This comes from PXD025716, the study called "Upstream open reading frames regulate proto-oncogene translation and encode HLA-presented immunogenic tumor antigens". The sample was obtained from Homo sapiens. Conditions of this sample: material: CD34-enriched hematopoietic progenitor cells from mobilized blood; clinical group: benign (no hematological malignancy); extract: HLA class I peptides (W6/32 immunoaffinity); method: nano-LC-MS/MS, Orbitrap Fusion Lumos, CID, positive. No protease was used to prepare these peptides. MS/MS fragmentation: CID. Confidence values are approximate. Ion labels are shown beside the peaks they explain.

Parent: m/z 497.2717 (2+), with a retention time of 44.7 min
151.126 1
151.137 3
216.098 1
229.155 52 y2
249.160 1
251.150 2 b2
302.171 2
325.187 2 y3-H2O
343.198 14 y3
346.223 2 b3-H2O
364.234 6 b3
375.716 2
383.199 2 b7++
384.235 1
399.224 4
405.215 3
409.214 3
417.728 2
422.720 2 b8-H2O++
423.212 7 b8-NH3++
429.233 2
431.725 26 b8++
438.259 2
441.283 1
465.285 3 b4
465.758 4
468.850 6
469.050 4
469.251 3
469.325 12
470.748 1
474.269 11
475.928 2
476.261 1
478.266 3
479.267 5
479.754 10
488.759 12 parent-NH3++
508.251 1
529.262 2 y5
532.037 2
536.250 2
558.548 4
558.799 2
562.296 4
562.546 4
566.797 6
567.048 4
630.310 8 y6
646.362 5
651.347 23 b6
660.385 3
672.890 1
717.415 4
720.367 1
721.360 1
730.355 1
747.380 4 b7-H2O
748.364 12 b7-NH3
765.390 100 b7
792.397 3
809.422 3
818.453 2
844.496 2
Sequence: HLLTGENPL
Estimated probability: 99%
Modified residues: none
Calculated monoisotopic mass: 992.5291 Da
Precursor mass error: -0.2 ppm
Share of listed intensity explained: 65%
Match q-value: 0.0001
Protein match: Small ribosomal subunit protein uS7 (RPS5, P46782)
Residues whose order the peaks leave open: H1-L2, G5-E6